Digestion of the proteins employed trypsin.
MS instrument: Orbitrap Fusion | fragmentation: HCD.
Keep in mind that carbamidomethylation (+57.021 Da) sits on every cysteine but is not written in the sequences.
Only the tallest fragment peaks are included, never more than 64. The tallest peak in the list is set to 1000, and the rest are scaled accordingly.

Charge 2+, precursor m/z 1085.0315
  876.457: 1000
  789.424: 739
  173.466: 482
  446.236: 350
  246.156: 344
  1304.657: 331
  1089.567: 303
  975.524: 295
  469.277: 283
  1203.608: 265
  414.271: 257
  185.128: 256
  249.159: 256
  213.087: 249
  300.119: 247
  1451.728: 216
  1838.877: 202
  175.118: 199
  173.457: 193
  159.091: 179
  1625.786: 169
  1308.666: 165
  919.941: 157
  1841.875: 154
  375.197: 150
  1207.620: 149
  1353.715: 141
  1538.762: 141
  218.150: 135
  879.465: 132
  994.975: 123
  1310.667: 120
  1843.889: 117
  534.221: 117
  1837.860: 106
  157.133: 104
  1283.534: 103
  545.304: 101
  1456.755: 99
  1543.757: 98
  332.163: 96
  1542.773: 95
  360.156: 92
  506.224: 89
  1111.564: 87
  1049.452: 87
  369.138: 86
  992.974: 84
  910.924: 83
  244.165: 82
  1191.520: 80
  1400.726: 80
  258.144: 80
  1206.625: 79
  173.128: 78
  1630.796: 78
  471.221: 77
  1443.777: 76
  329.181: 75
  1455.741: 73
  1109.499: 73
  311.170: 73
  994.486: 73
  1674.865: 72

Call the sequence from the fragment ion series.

The uncharged mass of the precursor at m/z 1085.0315 (2+) is 2168.048 Da.

The y series goes from the C-terminus, and its starting value is water plus a proton (19.018):
y1 175.118: +156.100 = R
y2 246.156: +71.038 = A
y3 375.197: +129.041 = E
y4 446.236: +71.039 = A
y5 545.304: +99.068 = V
y7 789.424: +244.120 = a gap (could be F + P, or L/I + M, in either order)
y8 876.457: +87.033 = S
y9 975.524: +99.067 = V
y10 1089.567: +114.043 = N
y11 1203.608: +114.041 = N
y12 1304.657: +101.049 = T
y13 1451.728: +147.071 = F
y14 1538.762: +87.034 = S
y15 1625.786: +87.024 = S
y17 1837.860: +212.074 = a gap (could be D + P, in either order)
From the last y ion up to MH+: 331.20 = residues left unassigned

Sequence with mass gaps: <331.20><212.074>SSFTNNVS<244.120>VAEAR.

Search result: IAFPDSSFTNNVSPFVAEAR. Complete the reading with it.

IAF weighs 331.190, for the gap of 331.20.
PD weighs 212.080, for the gap of 212.074.
PF weighs 244.121, for the gap of 244.120.
Peptide mass: 2168.054 Da (calculated).

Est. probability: 99%
Peak identities: 157.133 is a(2) | 175.118 is y(1) | 185.128 is b(2) | 213.087 is PD internal | 246.156 is y(2) | 300.119 is PDS internal | 332.163 is SPF internal | 360.156 is FPD internal | 375.197 is y(3) | 446.236 is y(4) | 534.221 is PDSSF internal | 545.304 is y(5) | 789.424 is y(7) | 876.457 is y(8) | 910.924 is y(17)-NH3 2+ | 975.524 is y(9) | 992.974 is y(18) 2+ | 1089.567 is y(10) | 1203.608 is y(11) | 1304.657 is y(12) | 1451.728 is y(13) | 1538.762 is y(14) | 1625.786 is y(15) | 1837.860 is y(17) | 1838.877 is y(17) M+1